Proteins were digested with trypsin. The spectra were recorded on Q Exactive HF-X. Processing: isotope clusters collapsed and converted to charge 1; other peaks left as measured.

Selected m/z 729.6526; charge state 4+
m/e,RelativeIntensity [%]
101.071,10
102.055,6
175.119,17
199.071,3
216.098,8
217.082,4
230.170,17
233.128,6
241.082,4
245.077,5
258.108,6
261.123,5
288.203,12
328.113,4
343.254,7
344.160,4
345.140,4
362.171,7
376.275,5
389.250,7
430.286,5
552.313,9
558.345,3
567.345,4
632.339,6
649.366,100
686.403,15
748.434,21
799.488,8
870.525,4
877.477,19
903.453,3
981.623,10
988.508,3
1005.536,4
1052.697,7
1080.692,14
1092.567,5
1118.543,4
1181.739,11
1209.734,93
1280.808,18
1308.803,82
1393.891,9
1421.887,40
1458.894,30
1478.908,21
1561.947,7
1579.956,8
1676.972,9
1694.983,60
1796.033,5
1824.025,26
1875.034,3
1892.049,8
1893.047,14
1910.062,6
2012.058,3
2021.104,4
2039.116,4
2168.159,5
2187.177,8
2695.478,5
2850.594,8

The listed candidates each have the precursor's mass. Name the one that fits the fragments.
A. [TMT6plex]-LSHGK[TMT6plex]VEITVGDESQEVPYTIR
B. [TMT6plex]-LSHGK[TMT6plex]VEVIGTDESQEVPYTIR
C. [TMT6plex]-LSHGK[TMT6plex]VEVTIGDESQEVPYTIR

Answer: B
Matched b and y ions by option: 20 for A, 23 for B and 21 for C.

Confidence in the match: 0.99
Labelled peaks: 101.07 imm Q, 102.06 imm E, 175.12 y1, 199.07 TD-18 internal, 216.10 SQ internal, 217.08 TD internal, 230.17 tag ion, 233.13 PY-28 internal, 245.08 DE internal, 258.11 QE internal, 261.12 PY internal, 288.20 y2, 343.25 b1, 344.16 PYT-18 internal, 345.14 ESQ internal, 362.17 PYT internal, 389.25 y3, 430.29 b2, 552.31 y4, 567.35 b3, 632.34 y5-17, 649.37 y5, 748.43 y6, 877.48 y7, 981.62 b5, 988.51 y8-17, 1005.54 y8, 1052.70 a6, 1080.69 b6, 1092.57 y9, 1181.74 a7, 1209.73 b7, 1280.81 a8, 1308.80 b8, 1393.89 a9, 1421.89 b9, 1478.91 b10, 1561.95 b11-18, 1579.96 b11, 1676.97 b12-18, 1694.98 b12, 1796.03 a13, 1824.03 b13, 1893.05 b14-18, 2021.10 b15-18, 2039.12 b15, 2168.16 b16